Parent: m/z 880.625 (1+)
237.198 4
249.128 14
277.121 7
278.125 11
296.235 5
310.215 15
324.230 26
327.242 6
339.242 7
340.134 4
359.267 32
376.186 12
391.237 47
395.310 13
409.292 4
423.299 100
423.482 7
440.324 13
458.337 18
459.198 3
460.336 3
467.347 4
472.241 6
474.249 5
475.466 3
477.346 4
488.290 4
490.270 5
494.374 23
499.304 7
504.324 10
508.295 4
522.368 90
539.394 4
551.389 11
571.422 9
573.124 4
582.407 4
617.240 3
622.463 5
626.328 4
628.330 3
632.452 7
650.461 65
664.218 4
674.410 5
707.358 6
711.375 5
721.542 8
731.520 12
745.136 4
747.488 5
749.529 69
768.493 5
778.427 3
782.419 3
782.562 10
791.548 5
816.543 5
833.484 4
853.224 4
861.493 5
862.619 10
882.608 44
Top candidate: VPLLVKVI (99%)
Monoisotopic mass: 879.6157 Da; Bonds covered: 5 of 7; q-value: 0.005; Protein: Ran-binding protein 6 (RANBP6, O60518); Residues: 956-963; Species: Homo sapiens; Order not shown by the fragments: V1-L3
Fragment matches:
b3+ 310.215
internal PLL 324.230
internal VKV 327.242
y3+ 359.267
a4+ 395.310
b4+ 423.299
y4-H2O+ 440.324
y4+ 458.337
a5+ 494.374
b5+ 522.368
internal PLLVK 551.389
y5+ 571.422
a6+ 622.463
b6-H2O+ 632.452
b6+ 650.461
a7+ 721.542
b7-H2O+ 731.520
b7+ 749.529
precursor-H2O+ 862.619

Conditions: Source organism: Homo sapiens. Islets lysed by bead beating in IGEPAL buffer; HLA-I complexes immunoprecipitated with W6/32 beads, peptides acid-eluted, 5 kDa filtered, C18 cleaned; nanoElute Aurora C18 60 min gradient on timsTOF SCP, DDA-PASEF. Sample conditions: material: pancreatic islets; clinical group: non-diabetic donor; treatment: none (untreated); extract: HLA class I-bound peptides (W6/32 immunoprecipitation). Prep note: protease digestion skipped. Recorded on timsTOF SCP.